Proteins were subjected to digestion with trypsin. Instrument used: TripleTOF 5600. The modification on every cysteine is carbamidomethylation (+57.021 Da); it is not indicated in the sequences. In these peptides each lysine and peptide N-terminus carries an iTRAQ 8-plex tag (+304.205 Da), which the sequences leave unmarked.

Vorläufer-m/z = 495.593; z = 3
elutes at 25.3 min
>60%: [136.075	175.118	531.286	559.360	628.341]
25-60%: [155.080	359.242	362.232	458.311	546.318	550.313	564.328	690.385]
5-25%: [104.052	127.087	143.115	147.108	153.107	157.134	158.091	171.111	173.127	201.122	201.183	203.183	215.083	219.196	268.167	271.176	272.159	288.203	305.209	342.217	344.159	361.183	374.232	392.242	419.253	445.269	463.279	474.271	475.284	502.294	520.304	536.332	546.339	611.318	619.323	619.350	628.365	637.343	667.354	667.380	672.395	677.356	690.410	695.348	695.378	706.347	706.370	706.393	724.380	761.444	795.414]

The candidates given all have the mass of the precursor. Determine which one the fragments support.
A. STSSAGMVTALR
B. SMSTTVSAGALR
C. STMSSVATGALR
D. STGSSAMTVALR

Select D (STGSSAMTVALR).

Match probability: 90%
Peak assignments: {"imm. M": 104.052, "y1-NH3": 158.091, "y1": 175.118, "y2-NH3": 271.176, "TVA internal": 272.159, "y2": 288.203, "y3-NH3": 342.217, "y3": 359.242, "b1": 392.242, "y4": 458.311, "b2-H2O": 475.284, "b3": 550.313, "y5": 559.360, "b4": 637.343, "y6-H2O": 672.395, "y6": 690.385, "b5-H2O": 706.370, "b5": 724.380, "y7": 761.444, "b6": 795.414}